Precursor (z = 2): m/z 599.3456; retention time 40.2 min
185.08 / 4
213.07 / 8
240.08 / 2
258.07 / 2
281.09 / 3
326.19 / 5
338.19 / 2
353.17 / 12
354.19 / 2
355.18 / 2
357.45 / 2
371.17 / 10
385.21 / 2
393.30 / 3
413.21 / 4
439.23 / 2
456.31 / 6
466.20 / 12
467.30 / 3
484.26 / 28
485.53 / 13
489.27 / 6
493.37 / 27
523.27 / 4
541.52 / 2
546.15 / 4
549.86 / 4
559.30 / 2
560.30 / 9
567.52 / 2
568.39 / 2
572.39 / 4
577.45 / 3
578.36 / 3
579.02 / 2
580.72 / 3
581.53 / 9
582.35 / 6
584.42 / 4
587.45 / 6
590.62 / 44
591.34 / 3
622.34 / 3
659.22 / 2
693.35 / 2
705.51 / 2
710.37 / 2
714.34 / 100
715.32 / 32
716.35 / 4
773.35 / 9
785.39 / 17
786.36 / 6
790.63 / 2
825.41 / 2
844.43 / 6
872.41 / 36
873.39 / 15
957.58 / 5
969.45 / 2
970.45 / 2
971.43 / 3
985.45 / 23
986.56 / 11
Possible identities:
1) VLISAPAGNDLK (confidence 99%)
Modifications: none
Precursor error: +0.1 ppm
Explained intensity: 71%
Bonds covered: 7 of 11
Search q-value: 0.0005
Precursor neutral mass: 1196.677 Da
Annotated peaks: a2 (185.08) | b2 (213.07) | b3 (326.19) | a4 (385.21) | y8^2+ (393.30) | b4 (413.21) | a5 (456.31) | b5-H2O (466.20) | b5 (484.26) | y4 (489.27) | y10^2+ (493.37) | y5 (546.15) | y11^2+ (549.86) | precursor-H2O^2+ (590.62) | y7 (714.34) | y7 M+1 (715.32) | y8 (785.39) | y8 M+1 (786.36) | y9 (872.41) | y9 M+1 (873.39) | y10 (985.45) | y10 M+1 (986.56)

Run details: Enzyme: trypsin. Spectra were recorded on LTQ Orbitrap Velos using CID fragmentation. Fragment masses are of low resolution, good to about 0.5 m/z.